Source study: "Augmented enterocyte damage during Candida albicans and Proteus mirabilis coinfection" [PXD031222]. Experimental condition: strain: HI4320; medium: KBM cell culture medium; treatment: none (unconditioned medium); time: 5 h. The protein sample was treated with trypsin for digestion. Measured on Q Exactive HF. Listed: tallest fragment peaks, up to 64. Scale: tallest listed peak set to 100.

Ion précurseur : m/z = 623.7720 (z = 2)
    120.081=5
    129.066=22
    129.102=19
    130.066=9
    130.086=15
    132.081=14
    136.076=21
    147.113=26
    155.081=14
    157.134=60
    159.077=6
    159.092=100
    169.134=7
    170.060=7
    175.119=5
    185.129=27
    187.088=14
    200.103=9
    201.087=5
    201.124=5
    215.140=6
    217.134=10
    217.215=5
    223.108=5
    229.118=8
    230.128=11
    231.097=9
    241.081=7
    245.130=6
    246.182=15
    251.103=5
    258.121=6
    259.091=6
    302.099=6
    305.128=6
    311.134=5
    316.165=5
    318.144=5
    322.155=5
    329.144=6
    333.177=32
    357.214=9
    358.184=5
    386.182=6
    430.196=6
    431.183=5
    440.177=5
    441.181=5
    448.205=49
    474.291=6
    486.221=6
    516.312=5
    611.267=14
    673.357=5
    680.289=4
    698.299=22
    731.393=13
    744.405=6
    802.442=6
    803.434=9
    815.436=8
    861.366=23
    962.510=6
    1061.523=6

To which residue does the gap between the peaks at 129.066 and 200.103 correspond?
Taking the difference yields 71.037, in agreement with alanine (A), residue mass 71.037.

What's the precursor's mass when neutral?
Applying (m/z − 1.00728) × 2 yields 1245.529 Da.

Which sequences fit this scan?
AGAWYSYN(deam)GEK 98%

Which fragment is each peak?
147.11: y1 | 333.18: y3 | 448.21: y4 | 611.27: y5 | 698.30: y6 | 861.37: y7 | 431.18: y7²⁺ | 129.07: b2 | 200.10: b3 | 386.18: b4 | 129.10: y1-H2O | 130.09: y1-NH3 | 430.20: y4-H2O | 680.29: y6-H2O | 223.11: int(YS-CO) | 230.13: int(AW-CO) | 251.10: int(YS) | 258.12: int(AW) | 302.10: int(N(deam)GE) | 136.08: Y immonium | 159.09: W immonium